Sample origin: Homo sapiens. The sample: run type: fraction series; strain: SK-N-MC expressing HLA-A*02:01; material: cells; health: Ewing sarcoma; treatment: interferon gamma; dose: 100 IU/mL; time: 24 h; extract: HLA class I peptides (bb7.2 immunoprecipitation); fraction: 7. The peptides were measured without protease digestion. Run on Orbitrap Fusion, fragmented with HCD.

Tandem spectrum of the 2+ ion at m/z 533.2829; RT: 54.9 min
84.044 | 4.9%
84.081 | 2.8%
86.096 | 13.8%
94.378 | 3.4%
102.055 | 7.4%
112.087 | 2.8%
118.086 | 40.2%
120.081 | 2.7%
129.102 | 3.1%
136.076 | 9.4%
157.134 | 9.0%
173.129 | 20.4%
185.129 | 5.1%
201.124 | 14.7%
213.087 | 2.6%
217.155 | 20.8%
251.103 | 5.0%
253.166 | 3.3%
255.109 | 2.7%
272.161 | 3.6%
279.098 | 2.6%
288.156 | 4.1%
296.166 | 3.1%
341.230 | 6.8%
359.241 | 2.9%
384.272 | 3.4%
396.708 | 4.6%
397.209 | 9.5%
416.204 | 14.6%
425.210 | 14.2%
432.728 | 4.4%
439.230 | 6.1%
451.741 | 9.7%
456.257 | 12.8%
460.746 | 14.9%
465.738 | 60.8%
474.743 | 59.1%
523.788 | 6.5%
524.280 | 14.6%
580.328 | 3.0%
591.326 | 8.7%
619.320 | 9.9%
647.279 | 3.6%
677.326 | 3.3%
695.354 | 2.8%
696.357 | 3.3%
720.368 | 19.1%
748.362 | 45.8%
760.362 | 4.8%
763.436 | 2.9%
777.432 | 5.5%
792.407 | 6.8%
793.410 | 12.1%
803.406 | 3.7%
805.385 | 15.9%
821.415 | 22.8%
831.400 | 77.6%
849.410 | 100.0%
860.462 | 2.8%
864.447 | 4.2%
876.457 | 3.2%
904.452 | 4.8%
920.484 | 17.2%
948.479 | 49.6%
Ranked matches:
1) ALRDYETVV (confidence 0.99)
Mods: none; Formula: C47H76N12O16; Mass error: +1.0 ppm; From protein: Serine/threonine-protein phosphatase 5 (PPP5C, P53041); Species: Homo sapiens; Residues whose order the peaks leave open: A1-L2
Peak identities:
118.086	y1 +V
217.155	y2 +V
185.129	b2 +AL
341.230	b3 +R
456.257	b4 +D
619.320	b5 +Y
748.362	b6 +E
849.410	b7 +T
425.210	b7^2
948.479	b8 +V
474.743	b8^2
439.230	b4-NH3
831.400	b7-H2O
416.204	b7-H2O^2
465.738	b8-H2O^2
157.134	a2
591.326	a5
720.368	a6
821.415	a7
920.484	a8
524.280	p-H2O^2
173.129	int(TV-CO)
201.124	int(TV)
251.103	int(DY-CO)
279.098	int(DY)
84.044	immonium E-H2O
86.096	immonium L/I
102.055	immonium E
112.087	immonium R-NH3
136.076	immonium Y